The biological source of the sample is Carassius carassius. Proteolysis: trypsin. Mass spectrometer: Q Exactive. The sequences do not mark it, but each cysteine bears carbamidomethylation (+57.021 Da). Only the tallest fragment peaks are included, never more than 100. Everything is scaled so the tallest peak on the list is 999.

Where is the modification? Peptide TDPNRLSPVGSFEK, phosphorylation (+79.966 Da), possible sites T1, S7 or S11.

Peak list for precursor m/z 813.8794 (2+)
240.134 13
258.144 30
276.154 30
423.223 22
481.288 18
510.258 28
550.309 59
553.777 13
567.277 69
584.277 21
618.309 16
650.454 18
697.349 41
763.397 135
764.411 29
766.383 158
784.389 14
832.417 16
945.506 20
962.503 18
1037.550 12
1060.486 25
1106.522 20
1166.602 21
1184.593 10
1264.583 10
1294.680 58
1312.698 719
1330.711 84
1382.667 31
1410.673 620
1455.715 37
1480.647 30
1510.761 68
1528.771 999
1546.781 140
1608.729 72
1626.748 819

The site that agrees with y5+ at 567.277, y7+ at 763.397 and b9+ at 1060.486 is S7 and not S11. The observation of b5+ at 584.277 and y12+ at 1410.673 is consistent with S7 and inconsistent with T1. The modification sits at S7, so the peptide is TDPNRLS(+79.97)PVGSFEK.

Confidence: 99%
Peak labels: 276.154 [y2+]; 423.223 [y3+]; 510.258 [y4+]; 567.277 [y5+]; 763.397 [y7+]; 1410.673 [y12+]; 584.277 [b5+]; 1060.486 [b9+]; 1480.647 [b13+]; 258.144 [y2-H2O+]; 832.417 [y8-H3PO4+]; 945.506 [y9-H3PO4+]; 1312.698 [y12-H3PO4+]; 766.383 [b7-H3PO4+]; 962.503 [b9-H3PO4+]; 553.777 [b11-H3PO4++]; 1382.667 [b13-H3PO4+]; 1626.748 [prec+]; 481.288 [int. PNRL]